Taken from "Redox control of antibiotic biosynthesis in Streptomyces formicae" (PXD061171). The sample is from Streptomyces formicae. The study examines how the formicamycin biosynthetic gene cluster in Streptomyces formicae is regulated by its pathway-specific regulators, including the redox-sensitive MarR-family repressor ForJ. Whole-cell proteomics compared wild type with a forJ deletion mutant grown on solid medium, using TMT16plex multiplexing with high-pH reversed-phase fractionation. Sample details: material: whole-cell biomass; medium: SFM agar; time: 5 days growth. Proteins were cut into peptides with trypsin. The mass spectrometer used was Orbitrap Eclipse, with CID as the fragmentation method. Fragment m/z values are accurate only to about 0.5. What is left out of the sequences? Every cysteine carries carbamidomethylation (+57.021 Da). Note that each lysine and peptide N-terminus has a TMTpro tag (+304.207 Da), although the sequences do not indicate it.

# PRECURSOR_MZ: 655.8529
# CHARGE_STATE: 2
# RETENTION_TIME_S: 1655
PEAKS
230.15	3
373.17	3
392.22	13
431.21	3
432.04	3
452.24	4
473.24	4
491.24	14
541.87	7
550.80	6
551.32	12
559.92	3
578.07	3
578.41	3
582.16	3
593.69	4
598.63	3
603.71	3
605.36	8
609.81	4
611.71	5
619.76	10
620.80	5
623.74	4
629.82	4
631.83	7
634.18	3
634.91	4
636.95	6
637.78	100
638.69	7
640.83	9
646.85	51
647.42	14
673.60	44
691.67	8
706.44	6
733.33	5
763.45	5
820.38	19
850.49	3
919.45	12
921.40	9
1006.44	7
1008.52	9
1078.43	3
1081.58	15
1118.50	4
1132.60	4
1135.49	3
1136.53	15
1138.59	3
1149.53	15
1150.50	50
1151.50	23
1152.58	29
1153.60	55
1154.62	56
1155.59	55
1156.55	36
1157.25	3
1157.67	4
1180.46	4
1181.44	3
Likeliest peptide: SVSQGSASQR - high
PTMs: only the fixed ones
Calculated monoisotopic mass: 1309.6911 Da
Share of listed intensity explained: 22%
Protein: NADH-ubiquinone oxidoreductase chain C (KY5_4751, A0A291QDJ0)
Position in protein: 255-264
Protein's organism: Streptomyces formicae
Order not fixed by the main ion series: none
Assigned peaks: 646.85 [prec-H2O++], 820.38 [y8], 1136.53 [b9], 491.24 [b2], 392.22 [b1], 919.45 [y9], 921.40 [b7], 1008.52 [b8], 605.36 [y6], 706.44 [b4], 763.45 [b5], 733.33 [y7], 1118.50 [b9-H2O], 473.24 [b2-H2O], 578.41 [b3], 373.17 [y3-NH3], 850.49 [b6]